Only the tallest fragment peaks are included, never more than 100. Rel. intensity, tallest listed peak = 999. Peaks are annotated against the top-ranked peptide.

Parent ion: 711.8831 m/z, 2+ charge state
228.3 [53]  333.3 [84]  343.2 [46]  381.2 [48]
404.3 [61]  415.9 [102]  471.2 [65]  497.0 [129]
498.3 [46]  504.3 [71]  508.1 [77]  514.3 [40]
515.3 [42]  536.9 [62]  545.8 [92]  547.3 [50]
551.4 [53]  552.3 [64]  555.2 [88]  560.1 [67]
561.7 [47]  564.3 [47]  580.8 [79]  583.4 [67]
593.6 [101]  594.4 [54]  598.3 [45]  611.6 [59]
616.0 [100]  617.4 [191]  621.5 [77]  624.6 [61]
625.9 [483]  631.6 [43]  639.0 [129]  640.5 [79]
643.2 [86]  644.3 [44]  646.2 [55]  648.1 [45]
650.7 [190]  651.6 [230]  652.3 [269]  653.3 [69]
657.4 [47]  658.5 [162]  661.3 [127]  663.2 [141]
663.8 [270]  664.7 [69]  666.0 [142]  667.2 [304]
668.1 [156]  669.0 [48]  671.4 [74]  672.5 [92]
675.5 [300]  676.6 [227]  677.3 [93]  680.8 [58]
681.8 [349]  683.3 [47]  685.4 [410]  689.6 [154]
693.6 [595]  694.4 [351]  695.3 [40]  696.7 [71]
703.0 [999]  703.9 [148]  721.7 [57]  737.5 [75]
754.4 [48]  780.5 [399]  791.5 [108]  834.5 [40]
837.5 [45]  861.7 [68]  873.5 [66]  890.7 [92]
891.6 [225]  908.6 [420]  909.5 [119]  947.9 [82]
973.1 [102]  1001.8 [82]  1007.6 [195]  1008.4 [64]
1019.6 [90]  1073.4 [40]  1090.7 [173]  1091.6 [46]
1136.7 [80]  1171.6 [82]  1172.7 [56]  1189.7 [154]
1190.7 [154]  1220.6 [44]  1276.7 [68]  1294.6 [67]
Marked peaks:
| m/z | ion |
|---|---|
| 333.3 | y3+ +VSK |
| 404.3 | y4+ +A |
| 551.4 | y5+ +F |
| 652.3 | y6+ +T |
| 780.5 | y7+ +K |
| 908.6 | y8+ +Q |
| 1007.6 | y9+ +V |
| 504.3 | y9++ |
| 1136.7 | y10+ +E |
| 625.9 | y11++ +N |
| 515.3 | b5+ |
| 643.2 | b6+ +Q |
| 1019.6 | b9+ +KTF |
| 1090.7 | b10+ +A |
| 1189.7 | b11+ +V |
| 1276.7 | b12+ +S |
| 639.0 | b12++ |
| 891.6 | y8-NH3+ |
| 498.3 | b5-NH3+ |
| 754.4 | b7-NH3+ |
| 1171.6 | b11-H2O+ |
| 703.0 | precursor-H2O++ |
| 644.3 | b6+ iso1 |
| 653.3 | y6+ iso1 |
| 909.5 | y8+ iso1 |
| 1008.4 | y9+ iso1 |
| 1091.6 | b10+ iso1 |
Likeliest peptide: ATNEVQKTFAVSK (prob. 99%)
Elemental formula: C62H103N17O21 | Monoisotopic mass: 1421.7514 Da | Mass error: +0.1 ppm | Measured neutral mass: 1421.752 Da | Order not fixed by the main ion series: A1-T2

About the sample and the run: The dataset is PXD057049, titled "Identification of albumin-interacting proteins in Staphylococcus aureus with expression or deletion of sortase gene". Sample source (organism): Staphylococcus aureus. The sample: genotype: wild type; treatment: albumin bait; extract: albumin pull-down. Protease for the digest: trypsin. Run on LTQ Orbitrap Elite, fragmented with CID. The fragment scans are low resolution (about ±0.5 m/z).